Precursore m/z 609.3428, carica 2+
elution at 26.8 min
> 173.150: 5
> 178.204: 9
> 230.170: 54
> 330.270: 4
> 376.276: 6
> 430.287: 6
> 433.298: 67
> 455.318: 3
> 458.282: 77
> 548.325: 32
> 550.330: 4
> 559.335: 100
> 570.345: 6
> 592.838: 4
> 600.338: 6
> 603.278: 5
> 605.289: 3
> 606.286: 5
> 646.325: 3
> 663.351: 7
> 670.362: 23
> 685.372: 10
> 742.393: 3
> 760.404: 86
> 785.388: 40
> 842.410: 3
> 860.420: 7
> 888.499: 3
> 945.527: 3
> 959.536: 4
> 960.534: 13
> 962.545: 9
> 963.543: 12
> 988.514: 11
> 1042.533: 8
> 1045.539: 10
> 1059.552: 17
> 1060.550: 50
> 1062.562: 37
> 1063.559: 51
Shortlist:
- (+229.16)-EVPDDGK(+229.16)	0.65
- something unlisted	0.35
Measured neutral mass: 1216.671 Da
Labelled peaks: 376.28 (y1); 433.30 (y2); 548.33 (y3); 663.35 (y4); 760.40 (y5); 458.28 (b2); 670.36 (b4); 785.39 (b5); 842.41 (b6); 646.33 (y4-NH3); 742.39 (y5-H2O); 430.29 (a2); 600.34 (precursor-H2O(2+)); 230.17 (cleaved tag)

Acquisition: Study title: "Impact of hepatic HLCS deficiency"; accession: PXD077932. Source organism: Mus musculus. Sample details: run type: fraction series; material: liver; genotype: Hlcs floxed; time: 24 h fasted; tmt mix: eGFP-injected control and iCre-injected Hlcs liver knockout; fraction: 8. Cleavage enzyme: trypsin. MS/MS on Orbitrap Fusion Lumos, fragmentation by HCD.